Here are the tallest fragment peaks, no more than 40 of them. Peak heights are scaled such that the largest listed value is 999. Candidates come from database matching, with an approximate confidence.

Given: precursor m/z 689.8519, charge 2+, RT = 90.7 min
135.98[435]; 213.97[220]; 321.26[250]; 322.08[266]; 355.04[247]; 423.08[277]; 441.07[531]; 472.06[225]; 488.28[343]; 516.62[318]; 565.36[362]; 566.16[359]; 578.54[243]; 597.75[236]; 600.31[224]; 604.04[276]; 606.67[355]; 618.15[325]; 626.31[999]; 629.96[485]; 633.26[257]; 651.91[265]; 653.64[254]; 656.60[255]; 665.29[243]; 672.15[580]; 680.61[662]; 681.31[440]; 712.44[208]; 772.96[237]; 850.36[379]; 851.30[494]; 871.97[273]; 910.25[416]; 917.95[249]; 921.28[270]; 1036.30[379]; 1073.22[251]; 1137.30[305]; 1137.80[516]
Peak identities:
565.36: y(4)
850.36: y(7) +DVA
921.28: y(8) +A
1036.30: y(9) +D
1137.30: y(10) +T
618.15: y(5)-18
441.07: b(4)-17
910.25: b(9)-18
213.97: a(2)
680.61: precursor-18^2
135.98: Imm-Y
Best candidate: QLTDADVANLYR
Assignment confidence: 99%
Chemical formula: C59H95N17O21 | Error: +0.3 ppm | Share of listed intensity explained: 31% | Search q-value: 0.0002 | Order taken from the database: Q1-L2, D6-A8, N9-R12

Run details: In terms of species, the sample is from Cupriavidus necator H16. The sample: strain: H16 (ATCC 17699); material: cell pellet; medium: defined minimal medium DSM 55 modified. Cleavage enzyme: trypsin. The mass spectrometer was Orbitrap Fusion Lumos. Fragments were measured at unit resolution, so match them within 0.5 m/z.